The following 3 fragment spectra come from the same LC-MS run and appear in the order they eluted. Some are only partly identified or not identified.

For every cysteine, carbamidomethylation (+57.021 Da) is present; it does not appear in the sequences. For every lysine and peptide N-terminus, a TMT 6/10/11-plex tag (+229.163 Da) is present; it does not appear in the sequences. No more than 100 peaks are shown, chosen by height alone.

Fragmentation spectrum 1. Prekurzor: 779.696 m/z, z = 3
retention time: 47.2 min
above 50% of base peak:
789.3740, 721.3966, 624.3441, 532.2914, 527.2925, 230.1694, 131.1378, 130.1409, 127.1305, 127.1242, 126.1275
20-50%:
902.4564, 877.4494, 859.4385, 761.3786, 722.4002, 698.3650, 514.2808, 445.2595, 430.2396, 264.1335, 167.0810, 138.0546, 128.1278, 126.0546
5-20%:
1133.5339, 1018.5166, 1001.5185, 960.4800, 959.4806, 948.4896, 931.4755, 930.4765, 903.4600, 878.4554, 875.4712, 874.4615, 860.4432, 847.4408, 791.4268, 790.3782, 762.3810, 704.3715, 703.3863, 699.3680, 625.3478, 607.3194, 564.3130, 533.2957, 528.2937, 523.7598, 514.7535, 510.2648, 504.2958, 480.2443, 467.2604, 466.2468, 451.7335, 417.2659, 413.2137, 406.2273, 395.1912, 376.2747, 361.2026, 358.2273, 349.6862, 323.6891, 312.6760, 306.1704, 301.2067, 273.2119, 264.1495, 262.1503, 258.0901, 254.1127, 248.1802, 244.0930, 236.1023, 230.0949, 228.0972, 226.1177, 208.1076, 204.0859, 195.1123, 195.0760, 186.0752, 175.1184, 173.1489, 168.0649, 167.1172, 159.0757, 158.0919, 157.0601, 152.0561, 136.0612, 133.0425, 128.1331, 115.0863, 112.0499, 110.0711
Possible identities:
1. AGSSPCLGSSSAASS(ph)PPPPASR - 70%
2. AGSSPCLGSSSAAS(ph)SPPPPASR - 15%
3. AGSSPCLGSSS(ph)AASSPPPPASR - 10%
Positional isomers that this scan does not fully resolve.
Fragment annotation, assuming the first:
ion	m/z
reporter	126.1275
reporter	127.1242
reporter	127.1305
reporter	128.1278
reporter	128.1331
reporter	130.1409
reporter	131.1378
Imm-C(cam)	133.0425
y1-NH3	158.0919
internal SA	159.0757
internal PP-CO	167.1172
y1	175.1184
internal PP	195.1123
internal PC-CO	230.0949
cleaved tag	230.1694
internal PC	258.0901
y2	262.1503
y5++	264.1495
a1	273.2119
b1	301.2067
y6++	312.6760
b2	358.2273
y7++	361.2026
y4-NH3	413.2137
a3	417.2659
y4	430.2396
b3	445.2595
a4	504.2958
y5-NH3	510.2648
b4-H2O	514.2808
y5	527.2925
y5 isotope	528.2937
b4	532.2914
b4 isotope	533.2957
y6-NH3	607.3194
y6	624.3441
y6 isotope	625.3478
y7-H2O	703.3863
y7-NH3	704.3715
y7	721.3966
y7 isotope	722.4002
a6	761.3786
a6 isotope	762.3810
b6	789.3740
b6 isotope	790.3782
a7	874.4615
a7 isotope	875.4712
y9-H3PO4	877.4494
y9-H3PO4 isotope	878.4554
b7	902.4564
b7 isotope	903.4600
y10-H3PO4	948.4896
b8	959.4806
b8 isotope	960.4800
b10	1133.5339

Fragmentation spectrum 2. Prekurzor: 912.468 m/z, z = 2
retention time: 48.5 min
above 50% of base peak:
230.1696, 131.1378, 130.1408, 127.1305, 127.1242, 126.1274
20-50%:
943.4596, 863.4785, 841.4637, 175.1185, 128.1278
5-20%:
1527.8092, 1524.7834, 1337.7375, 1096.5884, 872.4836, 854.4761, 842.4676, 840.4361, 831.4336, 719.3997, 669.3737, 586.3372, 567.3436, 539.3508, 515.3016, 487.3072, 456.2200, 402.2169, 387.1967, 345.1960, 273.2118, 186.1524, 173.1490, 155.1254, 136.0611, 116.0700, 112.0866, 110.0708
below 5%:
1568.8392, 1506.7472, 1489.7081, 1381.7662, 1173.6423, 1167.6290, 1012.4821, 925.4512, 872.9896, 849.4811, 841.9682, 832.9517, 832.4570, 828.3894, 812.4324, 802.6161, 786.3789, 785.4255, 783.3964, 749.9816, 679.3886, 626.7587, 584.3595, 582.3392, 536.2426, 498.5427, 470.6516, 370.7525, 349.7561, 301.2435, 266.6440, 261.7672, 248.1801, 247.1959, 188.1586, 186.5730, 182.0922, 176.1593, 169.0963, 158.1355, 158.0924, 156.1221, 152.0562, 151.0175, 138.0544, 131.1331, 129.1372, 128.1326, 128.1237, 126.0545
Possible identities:
1. DGLAPEKTS(ph)PDR - 90%
2. DGLAPEKT(ph)SPDR - 5%
Positional isomers that this scan does not fully resolve.
Monoisotopic mass: 1822.9232 Da
Fragment annotation, assuming the first:
ion	m/z
Imm-R-NH3	112.0866
reporter	126.1274
reporter	127.1242
reporter	127.1305
reporter	128.1237
reporter	128.1278
reporter	128.1326
reporter	129.1372
reporter	130.1408
reporter	131.1331
reporter	131.1378
y1-NH3	158.0924
y1	175.1185
cleaved tag	230.1696
b1	345.1960
y3	387.1967
b2	402.2169
y4-H3PO4	456.2200
a3	487.3072
b3	515.3016
internal PEK	584.3595
b4	586.3372
b6	812.4324
parent-H3PO4++	863.4785
y11-H3PO4	1381.7662

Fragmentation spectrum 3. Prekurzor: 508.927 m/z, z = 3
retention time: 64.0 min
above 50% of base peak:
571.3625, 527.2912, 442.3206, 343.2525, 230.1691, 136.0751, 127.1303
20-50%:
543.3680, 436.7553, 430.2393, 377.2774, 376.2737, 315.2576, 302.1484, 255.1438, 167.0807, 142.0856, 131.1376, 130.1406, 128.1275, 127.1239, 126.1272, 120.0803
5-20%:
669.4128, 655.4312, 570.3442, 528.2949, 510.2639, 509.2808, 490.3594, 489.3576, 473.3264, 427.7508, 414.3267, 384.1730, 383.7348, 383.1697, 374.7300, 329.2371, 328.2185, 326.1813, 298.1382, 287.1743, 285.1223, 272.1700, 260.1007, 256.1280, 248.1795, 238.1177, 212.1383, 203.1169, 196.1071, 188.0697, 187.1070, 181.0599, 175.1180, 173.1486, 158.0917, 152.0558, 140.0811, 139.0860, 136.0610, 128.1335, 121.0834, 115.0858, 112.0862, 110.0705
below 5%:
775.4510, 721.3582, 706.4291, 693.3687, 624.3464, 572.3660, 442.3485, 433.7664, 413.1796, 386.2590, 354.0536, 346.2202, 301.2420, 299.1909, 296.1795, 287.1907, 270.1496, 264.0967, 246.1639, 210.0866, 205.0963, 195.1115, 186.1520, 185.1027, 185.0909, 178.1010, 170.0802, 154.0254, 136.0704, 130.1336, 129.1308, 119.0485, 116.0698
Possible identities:
1. IVEYS(ph)PPSAPR - 98%
Monoisotopic mass: 1523.7588 Da
Fragment annotation:
ion	m/z
Imm-R-NH3	112.0862
reporter	126.1272
reporter	127.1239
reporter	127.1303
reporter	128.1275
reporter	128.1335
reporter	129.1308
reporter	130.1336
reporter	130.1406
reporter	131.1376
Imm-Y	136.0751
y1-NH3	158.0917
internal PS-H2O	167.0807
y1	175.1180
internal PS	185.0909
internal PP	195.1115
cleaved tag	230.1691
internal PSA-H2O	238.1177
y2-NH3	255.1438
internal PSA	256.1280
y2	272.1700
a1	315.2576
y3-NH3	326.1813
b1	343.2525
a2	414.3267
y4	430.2393
b2	442.3206
y5	527.2912
y5 isotope	528.2949
a3	543.3680
b3	571.3625
b3 isotope	572.3660
y6	624.3464
y7-H3PO4	693.3687

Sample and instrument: The sample was obtained from Homo sapiens. Cell lysates digested, labelled with tandem mass tags, phosphopeptides enriched by immobilized metal affinity chromatography (stepwise elution fractions); LC-MS/MS on a Q Exactive with MS2-based TMT quantitation. The protein sample was treated with trypsin for digestion. MS instrument: Q Exactive.